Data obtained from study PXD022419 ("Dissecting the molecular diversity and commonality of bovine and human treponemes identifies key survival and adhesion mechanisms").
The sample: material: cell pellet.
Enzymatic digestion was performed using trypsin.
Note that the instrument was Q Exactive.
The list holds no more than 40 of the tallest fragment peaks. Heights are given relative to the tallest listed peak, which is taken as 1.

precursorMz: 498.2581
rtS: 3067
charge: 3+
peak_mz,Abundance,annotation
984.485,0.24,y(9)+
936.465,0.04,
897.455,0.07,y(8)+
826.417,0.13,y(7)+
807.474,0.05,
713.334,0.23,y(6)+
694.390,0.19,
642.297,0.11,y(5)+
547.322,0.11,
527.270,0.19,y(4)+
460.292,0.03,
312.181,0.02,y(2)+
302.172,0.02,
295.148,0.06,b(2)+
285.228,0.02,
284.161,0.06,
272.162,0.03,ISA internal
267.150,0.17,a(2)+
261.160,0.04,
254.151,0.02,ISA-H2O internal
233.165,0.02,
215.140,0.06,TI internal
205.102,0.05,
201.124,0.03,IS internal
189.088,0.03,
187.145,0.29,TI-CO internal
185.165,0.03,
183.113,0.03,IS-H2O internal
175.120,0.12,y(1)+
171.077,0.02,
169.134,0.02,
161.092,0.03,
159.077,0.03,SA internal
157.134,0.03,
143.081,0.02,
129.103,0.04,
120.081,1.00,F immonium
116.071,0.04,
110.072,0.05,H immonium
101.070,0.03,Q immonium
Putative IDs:
#1 FFTISALADSQHR | 0.99
Modifications: none; Molecular formula: C67H101N19O20; Error: +3.6 ppm; Matched intensity: 77%; Cleavages seen: 9 of 12; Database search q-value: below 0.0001; Protein match: Lipoprotein (HMPREF9195_00358, A0AA87NT64); Observed mass: 1491.752 Da
Looks chimeric with: STIFSALTR (2+, m/z 498.28): b(2)+ = 189.088, b(3)+ = 302.172, y(4)+ = 460.292, y(5)+ = 547.322, y(6)+ = 694.390, y(7)+ = 807.474